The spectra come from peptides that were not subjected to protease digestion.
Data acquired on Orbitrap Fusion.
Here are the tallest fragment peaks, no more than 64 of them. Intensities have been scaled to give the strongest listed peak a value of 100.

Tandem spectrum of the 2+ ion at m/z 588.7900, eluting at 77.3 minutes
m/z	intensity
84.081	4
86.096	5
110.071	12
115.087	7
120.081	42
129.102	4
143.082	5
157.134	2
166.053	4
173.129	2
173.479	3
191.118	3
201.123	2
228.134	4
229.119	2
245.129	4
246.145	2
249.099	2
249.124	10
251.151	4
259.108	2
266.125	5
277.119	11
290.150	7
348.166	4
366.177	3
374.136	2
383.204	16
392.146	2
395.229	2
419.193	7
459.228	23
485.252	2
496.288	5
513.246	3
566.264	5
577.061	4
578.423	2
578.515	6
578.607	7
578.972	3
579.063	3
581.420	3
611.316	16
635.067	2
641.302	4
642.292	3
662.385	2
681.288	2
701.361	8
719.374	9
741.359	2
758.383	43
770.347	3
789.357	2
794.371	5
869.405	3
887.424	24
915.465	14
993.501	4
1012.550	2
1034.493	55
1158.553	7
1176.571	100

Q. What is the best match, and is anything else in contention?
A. AAFEFDIHQV
Confidence: near certain, 99%

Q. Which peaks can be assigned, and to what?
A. y2 at 246.15, y3 at 383.20, y4 at 496.29, y5 at 611.32, y6 at 758.38, y7 at 887.42, y8 at 1034.49, b2 at 143.08, b3 at 290.15, b4 at 419.19, b5 at 566.26, b6 at 681.29, b7 at 794.37, y2-H2O at 228.13, y2-NH3 at 229.12, y3-NH3 at 366.18, y6-NH3 at 741.36, a2 at 115.09, prec at 1176.57, int. FE-CO at 249.12, int. IH at 251.15, int. FE-H2O at 259.11, int. HQ at 266.13, int. FE at 277.12, int. EFD-H2O at 374.14, int. EFD at 392.15, int. FDIH at 513.25, Imm-L/I at 86.10, Imm-H at 110.07, Imm-F at 120.08

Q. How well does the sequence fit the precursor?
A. The theoretical m/z is 588.7878, which gives an error of +3.7 ppm.

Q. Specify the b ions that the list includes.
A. b2, b3, b4, b5, b6 and b7.

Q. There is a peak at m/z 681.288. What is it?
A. That peak, m/z 681.288, is b6: the first 6 residues (AAFEFD), charge 1+.

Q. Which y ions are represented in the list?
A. y2, y3, y4, y5, y6, y7 and y8.